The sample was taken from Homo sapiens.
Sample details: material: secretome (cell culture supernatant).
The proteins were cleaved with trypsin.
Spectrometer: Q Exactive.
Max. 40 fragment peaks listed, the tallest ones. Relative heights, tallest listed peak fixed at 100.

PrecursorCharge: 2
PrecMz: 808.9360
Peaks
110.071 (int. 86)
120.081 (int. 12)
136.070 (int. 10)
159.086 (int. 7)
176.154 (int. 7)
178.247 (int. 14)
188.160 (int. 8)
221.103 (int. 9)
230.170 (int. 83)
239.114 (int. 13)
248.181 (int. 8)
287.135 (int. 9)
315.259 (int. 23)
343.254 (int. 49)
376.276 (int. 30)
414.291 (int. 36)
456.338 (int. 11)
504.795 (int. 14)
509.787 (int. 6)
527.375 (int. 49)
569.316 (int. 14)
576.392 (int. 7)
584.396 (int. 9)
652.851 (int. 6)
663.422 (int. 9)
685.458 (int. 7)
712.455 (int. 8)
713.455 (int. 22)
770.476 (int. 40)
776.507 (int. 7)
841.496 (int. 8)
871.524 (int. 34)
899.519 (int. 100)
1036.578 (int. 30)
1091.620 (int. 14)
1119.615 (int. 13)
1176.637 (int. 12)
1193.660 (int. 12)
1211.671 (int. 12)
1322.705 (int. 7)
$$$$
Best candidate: [TMT6plex]-LALWGEHTGQLY (99%)
Chemical formula: C73[13C]4H114N17[15N]O20
Share of listed intensity explained: 76%
Backbone bonds with an ion: 9 of 11
Protein: Apolipoprotein B-100 (APOB, P04114)
Order not shown by the fragments: G9-Q10, L11-Y12
Identified fragments:
| m/z | ion |
|---|---|
| 110.071 | imm H |
| 221.103 | internal HT-H2O |
| 230.170 | whole tag |
| 239.114 | internal HT |
| 287.135 | internal TGQ |
| 315.259 | a1 |
| 343.254 | b1 |
| 414.291 | b2 |
| 509.787 | b7-H2O++ |
| 527.375 | b3 |
| 569.316 | b8++ |
| 652.851 | b10-H2O++ |
| 685.458 | a4 |
| 713.455 | b4 |
| 770.476 | b5 |
| 871.524 | a6 |
| 899.519 | b6 |
| 1036.578 | b7 |
| 1119.615 | b8-H2O |
| 1176.637 | b9-H2O |
| 1322.705 | b10 |